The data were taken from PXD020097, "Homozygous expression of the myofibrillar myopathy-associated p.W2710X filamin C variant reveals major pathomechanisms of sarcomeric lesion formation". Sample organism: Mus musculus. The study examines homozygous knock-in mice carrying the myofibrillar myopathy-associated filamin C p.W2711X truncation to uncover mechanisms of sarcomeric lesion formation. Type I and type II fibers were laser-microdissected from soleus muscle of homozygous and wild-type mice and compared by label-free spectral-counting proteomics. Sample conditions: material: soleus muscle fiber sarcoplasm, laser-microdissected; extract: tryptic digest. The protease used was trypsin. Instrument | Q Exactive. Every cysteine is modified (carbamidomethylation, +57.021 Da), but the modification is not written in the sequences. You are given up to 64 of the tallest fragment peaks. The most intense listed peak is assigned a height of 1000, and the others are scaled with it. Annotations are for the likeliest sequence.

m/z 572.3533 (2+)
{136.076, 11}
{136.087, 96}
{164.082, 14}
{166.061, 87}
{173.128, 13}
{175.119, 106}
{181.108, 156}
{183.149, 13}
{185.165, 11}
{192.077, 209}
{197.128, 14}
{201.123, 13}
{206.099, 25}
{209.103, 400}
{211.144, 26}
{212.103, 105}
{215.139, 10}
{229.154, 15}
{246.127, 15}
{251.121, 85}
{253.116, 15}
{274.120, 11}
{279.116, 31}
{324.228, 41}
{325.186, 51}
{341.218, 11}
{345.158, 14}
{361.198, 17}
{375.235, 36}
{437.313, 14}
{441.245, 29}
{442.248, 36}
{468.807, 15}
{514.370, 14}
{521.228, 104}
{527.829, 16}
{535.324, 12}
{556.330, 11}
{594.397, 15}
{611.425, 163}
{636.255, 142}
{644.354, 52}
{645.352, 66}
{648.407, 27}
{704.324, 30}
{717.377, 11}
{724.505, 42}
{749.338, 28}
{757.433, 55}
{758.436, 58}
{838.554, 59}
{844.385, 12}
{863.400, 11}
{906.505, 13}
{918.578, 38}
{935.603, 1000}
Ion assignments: 175.119: y1+ +R; 514.370: y4+ +ILI; 611.425: y5+ +P; 724.505: y6+ +L; 838.554: y7+ +N; 935.603: y8+ +P; 209.103: b2+ +AH; 594.397: y5-NH3+; 918.578: y8-NH3+; 181.108: a2+; 183.149: internal-LP-CO; 211.144: internal-LP; 212.103: internal-PN; 324.228: internal-LPI; 325.186: internal-PNL; 437.313: internal-LPIL; 535.324: internal-PNLPI; 648.407: internal-PNLPIL
Proposed peptide: AHPNLPILIR, 0.99
Elemental formula: C53H90N16O12; Calculated monoisotopic mass: 1142.6924 Da; Precursor error: -0.3 ppm; Backbone bonds with an ion: 6 of 9; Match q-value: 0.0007; Organism: Mus musculus; Residues whose order the peaks leave open: A1-H2